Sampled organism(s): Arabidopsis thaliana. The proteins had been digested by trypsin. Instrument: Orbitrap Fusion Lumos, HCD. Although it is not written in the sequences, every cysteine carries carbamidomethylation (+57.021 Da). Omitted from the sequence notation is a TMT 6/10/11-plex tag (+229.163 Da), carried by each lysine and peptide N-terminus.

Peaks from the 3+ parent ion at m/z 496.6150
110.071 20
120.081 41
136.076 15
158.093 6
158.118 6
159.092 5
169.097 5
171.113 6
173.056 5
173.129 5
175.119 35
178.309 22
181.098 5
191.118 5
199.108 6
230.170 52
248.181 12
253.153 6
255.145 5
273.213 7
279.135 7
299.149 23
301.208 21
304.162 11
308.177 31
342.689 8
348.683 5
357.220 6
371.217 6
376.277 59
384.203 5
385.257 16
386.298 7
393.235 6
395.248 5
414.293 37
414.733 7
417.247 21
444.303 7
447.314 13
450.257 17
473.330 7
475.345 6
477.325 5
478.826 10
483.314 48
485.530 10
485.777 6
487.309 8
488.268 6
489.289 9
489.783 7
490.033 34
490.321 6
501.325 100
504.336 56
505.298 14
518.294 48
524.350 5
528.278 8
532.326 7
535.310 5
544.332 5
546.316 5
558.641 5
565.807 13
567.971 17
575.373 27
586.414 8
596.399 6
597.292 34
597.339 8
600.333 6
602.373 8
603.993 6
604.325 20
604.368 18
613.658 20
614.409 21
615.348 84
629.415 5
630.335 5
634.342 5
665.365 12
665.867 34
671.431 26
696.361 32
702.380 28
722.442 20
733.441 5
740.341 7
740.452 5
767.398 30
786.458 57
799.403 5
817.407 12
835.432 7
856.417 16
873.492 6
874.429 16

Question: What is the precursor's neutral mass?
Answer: 1486.823 Da, obtained as 3 × (m/z − 1.00728).

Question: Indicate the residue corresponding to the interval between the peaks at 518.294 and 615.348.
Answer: Measured gap 97.054 versus residue mass 97.053: a match to proline (P).

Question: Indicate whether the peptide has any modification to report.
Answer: No modification to report.

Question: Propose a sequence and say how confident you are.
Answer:
- AISLGDSPTLER | 0.99

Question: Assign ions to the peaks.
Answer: y1-NH3 158.093; internal LG 171.113; internal GD 173.056; y1 175.119; internal PT-H2O 181.098; internal PT 199.108; cleaved tag 230.170; a1 273.213; b1 301.208; y2 304.162; y5 2+ 308.177; y6-H2O 2+ 342.689; a2 386.298; b2 414.293; y3 417.247; a3 473.330; b3-H2O 483.314; b3 501.325; y4 518.294; a4 586.414; b4-H2O 596.399; y5-H2O 597.339; b4 614.409; y5 615.348; b5 671.431; y6 702.380; b6 786.458; y7-H2O 799.403; y7 817.407; y8-H2O 856.417; b7 873.492; y8 874.429

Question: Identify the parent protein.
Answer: Nuclear pore complex protein NUP155 (NUP155, F4HXV6), residues 1116 to 1127; the same sequence is also encoded elsewhere (other genes: 1).